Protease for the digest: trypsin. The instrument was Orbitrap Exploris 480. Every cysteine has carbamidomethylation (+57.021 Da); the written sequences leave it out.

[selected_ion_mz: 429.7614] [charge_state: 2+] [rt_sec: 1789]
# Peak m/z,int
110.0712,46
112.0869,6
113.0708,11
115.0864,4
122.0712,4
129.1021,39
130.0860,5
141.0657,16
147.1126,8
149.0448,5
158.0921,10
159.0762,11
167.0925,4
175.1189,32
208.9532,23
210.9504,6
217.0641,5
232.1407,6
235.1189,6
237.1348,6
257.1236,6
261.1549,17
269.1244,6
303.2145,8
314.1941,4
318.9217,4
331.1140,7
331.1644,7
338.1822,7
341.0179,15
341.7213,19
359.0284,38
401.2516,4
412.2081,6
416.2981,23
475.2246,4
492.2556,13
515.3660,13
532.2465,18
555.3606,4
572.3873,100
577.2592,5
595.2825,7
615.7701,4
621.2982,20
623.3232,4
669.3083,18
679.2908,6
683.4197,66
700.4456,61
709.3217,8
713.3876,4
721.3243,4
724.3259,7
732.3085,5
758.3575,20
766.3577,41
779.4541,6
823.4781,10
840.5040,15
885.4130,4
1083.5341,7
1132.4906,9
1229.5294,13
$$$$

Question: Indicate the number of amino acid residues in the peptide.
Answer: A total of 8 residues.

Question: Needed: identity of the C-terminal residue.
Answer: Arginine, i.e. R.

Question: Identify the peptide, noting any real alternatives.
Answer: GTQGVIKR [near certain, 99%]

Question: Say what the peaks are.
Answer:
- imm. R-NH3, 112.09
- b2-H2O, 141.07
- y1-NH3, 158.09
- b2, 159.08
- y1, 175.12
- b3-H2O, 269.12
- y2, 303.21
- y7++, 401.25
- y3, 416.30
- y4, 515.37
- y5-NH3, 555.36
- y5, 572.39
- y6-NH3, 683.42
- y6, 700.45

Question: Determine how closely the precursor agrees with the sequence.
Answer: That is an error of -0.1 ppm, since the calculated m/z is 429.7614.